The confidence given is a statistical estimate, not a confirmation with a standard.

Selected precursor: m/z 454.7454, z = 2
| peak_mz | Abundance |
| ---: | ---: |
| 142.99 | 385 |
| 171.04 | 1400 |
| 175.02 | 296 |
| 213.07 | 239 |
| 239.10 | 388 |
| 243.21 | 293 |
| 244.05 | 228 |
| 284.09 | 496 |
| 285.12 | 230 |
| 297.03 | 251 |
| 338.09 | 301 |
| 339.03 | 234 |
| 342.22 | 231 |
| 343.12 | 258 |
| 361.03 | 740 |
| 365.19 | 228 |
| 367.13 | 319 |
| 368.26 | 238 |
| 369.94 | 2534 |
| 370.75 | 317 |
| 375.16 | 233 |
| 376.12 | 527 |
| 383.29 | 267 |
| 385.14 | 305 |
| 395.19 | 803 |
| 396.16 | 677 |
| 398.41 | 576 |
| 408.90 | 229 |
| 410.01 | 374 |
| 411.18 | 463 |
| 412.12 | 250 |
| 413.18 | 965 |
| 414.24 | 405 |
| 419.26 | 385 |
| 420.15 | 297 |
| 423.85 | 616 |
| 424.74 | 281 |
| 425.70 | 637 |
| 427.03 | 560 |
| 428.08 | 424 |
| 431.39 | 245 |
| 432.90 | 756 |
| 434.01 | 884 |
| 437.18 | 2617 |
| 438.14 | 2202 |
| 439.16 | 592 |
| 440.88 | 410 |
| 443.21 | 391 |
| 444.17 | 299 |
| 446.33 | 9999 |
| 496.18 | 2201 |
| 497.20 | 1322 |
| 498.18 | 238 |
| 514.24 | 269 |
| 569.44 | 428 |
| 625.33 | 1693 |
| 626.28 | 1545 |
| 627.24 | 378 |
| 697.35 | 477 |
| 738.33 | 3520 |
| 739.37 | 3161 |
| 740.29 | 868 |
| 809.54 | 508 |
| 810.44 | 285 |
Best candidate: VALETGYR
Probability correct: 0.99
Error: -0.1 ppm; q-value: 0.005; Precursor neutral mass: 907.476 Da; Order not shown by the fragments: V1-A2
Peak assignments: 142.99: a2, 171.04: b2, 175.02: y1, 284.09: b3, 338.09: y2, 369.94: y6(2+), 395.19: y3, 413.18: b4, 496.18: y4, 514.24: b5, 625.33: y5, 738.33: y6

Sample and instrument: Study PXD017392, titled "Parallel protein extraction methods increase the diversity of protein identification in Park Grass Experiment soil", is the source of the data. Sample conditions: organism: uncultivated soil bacteria; material: soil (bacterial protein); setting: grassland soil, untreated control area, 5-10 cm depth. Digest: trypsin. Instrument used: LTQ Orbitrap. Expect fragment mass errors of up to 0.5 m/z.